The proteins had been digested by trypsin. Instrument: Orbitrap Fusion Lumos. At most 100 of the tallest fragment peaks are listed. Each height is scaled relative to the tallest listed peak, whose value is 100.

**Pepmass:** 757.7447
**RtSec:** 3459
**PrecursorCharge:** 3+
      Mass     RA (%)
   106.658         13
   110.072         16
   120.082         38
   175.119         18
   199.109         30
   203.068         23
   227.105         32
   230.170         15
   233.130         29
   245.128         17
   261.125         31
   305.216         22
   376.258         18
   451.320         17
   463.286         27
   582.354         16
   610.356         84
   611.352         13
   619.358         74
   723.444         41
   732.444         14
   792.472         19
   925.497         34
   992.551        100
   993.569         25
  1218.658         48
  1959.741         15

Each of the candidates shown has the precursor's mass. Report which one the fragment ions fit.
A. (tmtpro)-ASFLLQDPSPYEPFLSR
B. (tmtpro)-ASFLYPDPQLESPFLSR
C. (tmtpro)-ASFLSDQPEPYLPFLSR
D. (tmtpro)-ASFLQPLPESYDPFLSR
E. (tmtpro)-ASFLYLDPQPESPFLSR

C - (tmtpro)-ASFLSDQPEPYLPFLSR. Matching b and y ions: 6 for A, 6 for B, 10 for C, 6 for D and 6 for E.

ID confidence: firm, 99%
Explained peaks:
120.082  imm. F
175.119  y1
199.109  internal-PE-CO
203.068  internal-SD
227.105  internal-PE
233.130  internal-PY-CO
245.128  y2-NH3
261.125  internal-PY
305.216  intact tag
376.258  b1
463.286  b2
582.354  a3
610.356  b3
619.358  y5
723.444  b4
732.444  y6
792.472  b5-H2O
925.497  b6
992.551  y8
1218.658  y10